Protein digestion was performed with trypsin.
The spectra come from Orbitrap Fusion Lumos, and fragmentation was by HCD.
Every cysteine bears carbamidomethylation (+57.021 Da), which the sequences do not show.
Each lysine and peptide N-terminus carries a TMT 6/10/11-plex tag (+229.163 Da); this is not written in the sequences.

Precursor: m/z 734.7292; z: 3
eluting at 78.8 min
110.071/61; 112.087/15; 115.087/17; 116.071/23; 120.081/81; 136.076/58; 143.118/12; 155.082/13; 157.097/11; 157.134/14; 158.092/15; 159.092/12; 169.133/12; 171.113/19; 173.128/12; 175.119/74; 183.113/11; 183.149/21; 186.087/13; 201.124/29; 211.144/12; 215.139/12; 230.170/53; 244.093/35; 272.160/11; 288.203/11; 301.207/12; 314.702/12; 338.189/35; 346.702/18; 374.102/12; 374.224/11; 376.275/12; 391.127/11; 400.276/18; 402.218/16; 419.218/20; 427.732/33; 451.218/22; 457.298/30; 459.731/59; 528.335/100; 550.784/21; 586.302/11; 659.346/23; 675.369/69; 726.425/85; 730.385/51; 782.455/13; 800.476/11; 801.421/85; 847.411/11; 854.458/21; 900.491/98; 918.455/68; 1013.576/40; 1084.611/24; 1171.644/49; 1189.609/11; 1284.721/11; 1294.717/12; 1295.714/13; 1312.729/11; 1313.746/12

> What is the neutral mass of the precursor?
Computed: 2201.166 Da. Method: (m/z − 1.00728) × 3.

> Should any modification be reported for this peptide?
Yes - oxidation on M5.

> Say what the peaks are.
528.335 b4 | 900.491 y8 | 801.421 y7 | 175.119 y1 | 675.369 b5 | 918.455 b7 | 230.170 tag ion | 730.385 y6 | 1171.644 y11 | 1013.576 y9 | 244.093 int. QD | 457.298 b3 | 201.124 int. IS | 1084.611 y10 | 659.346 y5 | 854.458 b7-CH4SO | 171.113 int. VA | 400.276 b2 | 112.087 R-NH3 immonium | 158.092 y1-NH3 | 186.087 int. AN | 173.128 int. IS-CO | 301.207 b1 | 143.118 int. VA-CO | 391.127 int. M[Oxidation]QD | 1189.609 b10 | 1284.721 y12 | 183.113 int. IS-H2O | 272.160 int. ISA | 288.203 y2 | 157.097 int. VG

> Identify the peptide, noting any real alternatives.
AVGAM[Oxidation]QDISAIVAANEQLR (99%)

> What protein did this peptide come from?
Diguanylate cyclase/phosphodiesterase with PAS/PAC sensor(S) (Synpcc7942_1716, Q31MH3), residues 662 to 680 (not unique: other genes encoding it, 1).